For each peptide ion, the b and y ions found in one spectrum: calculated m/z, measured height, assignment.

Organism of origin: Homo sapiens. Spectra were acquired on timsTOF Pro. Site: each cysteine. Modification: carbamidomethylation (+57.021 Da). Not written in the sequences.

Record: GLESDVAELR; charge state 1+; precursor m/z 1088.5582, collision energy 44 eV
-----
288.20;91.8 y2
417.25;60.6 y3
488.28;100.0 y4
502.21;78.7 b5
587.35;70.5 y5
601.28;37.7 b6
702.38;63.9 y6
789.41;88.5 y7
801.36;67.2 b8
1031.54;77.1 y9
-----

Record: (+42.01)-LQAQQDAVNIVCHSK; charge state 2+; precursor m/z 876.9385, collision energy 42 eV
-----
284.16;30.5 b2
355.20;84.1 b3
371.20;78.0 y3
483.26;100.0 b4
531.23;34.2 y4
630.30;81.7 y5
743.39;13.4 y6
797.38;79.2 b7
857.43;26.8 y7
896.45;32.9 b8
1027.54;25.6 y9
1123.57;59.8 b10
1142.56;47.6 y10
-----

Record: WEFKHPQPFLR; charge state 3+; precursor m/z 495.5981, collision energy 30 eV
-----
218.14;12.1 y3^2+
316.13;24.9 b2
379.22;36.2 y6^2+
435.27;16.3 y3
447.75;18.7 y7^2+
463.20;8.6 b3
532.32;100.0 y4
585.33;4.3 y9^2+
599.30;28.4 b9^2+
660.38;27.6 y5
757.44;77.8 y6
825.40;24.9 b6
894.49;23.4 y7
1022.59;19.5 y8
-----

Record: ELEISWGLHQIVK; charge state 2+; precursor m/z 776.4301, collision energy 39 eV
-----
243.13;18.4 b2
246.18;29.4 y2
359.27;33.1 y3
372.18;100.0 b3
485.26;33.1 b4
487.32;34.2 y4
572.29;19.8 b5
624.38;55.1 y5
737.47;23.9 y6
758.37;4.0 b6
794.49;55.9 y7
815.39;25.7 b7
980.57;31.2 y8
1065.54;18.4 b9
1067.60;34.6 y9
1180.68;29.8 y10
1193.59;3.7 b10
1306.68;11.4 b11
1309.73;15.8 y11
-----